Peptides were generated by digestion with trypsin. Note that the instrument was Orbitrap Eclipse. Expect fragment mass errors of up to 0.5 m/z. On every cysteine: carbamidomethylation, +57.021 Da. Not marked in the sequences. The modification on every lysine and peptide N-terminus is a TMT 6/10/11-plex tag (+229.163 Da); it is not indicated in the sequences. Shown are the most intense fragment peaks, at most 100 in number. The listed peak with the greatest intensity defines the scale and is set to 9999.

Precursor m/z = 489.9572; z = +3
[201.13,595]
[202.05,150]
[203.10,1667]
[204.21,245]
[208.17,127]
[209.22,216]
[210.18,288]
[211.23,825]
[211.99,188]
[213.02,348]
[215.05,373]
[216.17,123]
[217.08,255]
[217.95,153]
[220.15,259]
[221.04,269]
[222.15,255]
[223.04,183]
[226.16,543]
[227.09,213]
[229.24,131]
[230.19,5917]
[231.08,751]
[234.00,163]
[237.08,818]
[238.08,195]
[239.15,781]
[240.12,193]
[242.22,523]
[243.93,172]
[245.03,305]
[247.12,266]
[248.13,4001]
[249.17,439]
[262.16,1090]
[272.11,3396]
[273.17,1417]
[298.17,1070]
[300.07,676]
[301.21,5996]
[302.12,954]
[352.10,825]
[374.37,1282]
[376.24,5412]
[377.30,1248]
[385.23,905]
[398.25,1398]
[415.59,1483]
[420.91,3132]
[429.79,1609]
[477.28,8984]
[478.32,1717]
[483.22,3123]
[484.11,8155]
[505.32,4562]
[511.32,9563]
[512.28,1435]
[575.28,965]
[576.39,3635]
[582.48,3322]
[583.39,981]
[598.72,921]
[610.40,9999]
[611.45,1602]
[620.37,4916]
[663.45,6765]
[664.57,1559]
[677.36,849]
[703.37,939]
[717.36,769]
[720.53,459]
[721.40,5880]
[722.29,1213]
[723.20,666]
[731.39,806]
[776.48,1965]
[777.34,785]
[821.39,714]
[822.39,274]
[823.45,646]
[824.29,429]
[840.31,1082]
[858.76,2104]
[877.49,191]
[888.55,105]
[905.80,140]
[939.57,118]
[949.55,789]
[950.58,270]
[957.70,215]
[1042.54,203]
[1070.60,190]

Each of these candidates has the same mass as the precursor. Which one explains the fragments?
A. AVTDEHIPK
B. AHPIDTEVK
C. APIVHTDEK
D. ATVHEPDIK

C, namely APIVHTDEK.

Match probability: 99%
Assigned peaks: [(301.21, "b1"), (374.37, "b5(2+)"), (376.24, "y1"), (377.30, "y1 isotope"), (398.25, "b2"), (429.79, "y5(2+)"), (484.11, "parent-18(3+)"), (505.32, "y2"), (511.32, "b3"), (512.28, "b3 isotope"), (575.28, "y8-18(2+)"), (610.40, "b4"), (611.45, "b4 isotope"), (620.37, "y3"), (703.37, "y4-18"), (721.40, "y4"), (722.29, "y4 isotope"), (1070.60, "y7")]